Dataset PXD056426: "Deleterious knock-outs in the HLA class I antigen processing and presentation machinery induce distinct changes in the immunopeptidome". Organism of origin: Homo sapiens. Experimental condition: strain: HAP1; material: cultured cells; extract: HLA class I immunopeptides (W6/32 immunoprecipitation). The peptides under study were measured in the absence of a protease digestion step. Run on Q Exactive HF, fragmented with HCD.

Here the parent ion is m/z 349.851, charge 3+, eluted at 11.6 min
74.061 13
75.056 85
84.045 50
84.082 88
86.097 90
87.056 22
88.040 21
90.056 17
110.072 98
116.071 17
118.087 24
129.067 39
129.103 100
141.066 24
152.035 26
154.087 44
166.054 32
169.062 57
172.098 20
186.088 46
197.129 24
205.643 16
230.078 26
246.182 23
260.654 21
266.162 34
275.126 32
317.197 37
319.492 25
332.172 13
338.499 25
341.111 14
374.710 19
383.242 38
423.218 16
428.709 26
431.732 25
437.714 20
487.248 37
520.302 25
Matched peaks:
mz,ion
118.087,y1 +V
246.182,y2 +K
383.242,y3 +H
520.302,y4 +H
260.654,y4 2+
317.197,y5 2+ +I
374.710,y6 2+ +D
431.732,y7 2+ +N
186.088,b2 +GQ
423.218,y7-NH3 2+
487.248,y8-NH3 2+
169.062,b2-NH3
84.045,Q-NH3 immonium
84.082,K-NH3 immonium
86.097,L/I immonium
87.056,N immonium
88.040,D immonium
110.072,H immonium
Likeliest peptide: GQNDIHHKV
Confidence in the match: high
Mods: none
Intensity explained: 52%
Bond coverage: 7 of 8
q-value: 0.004
Source protein: Ras GTPase-activating protein-binding protein 2 (G3BP2, Q9UN86)
Residues: 57-65
Observed mass: 1046.531 Da
Stretches of unproven order: G1-Q2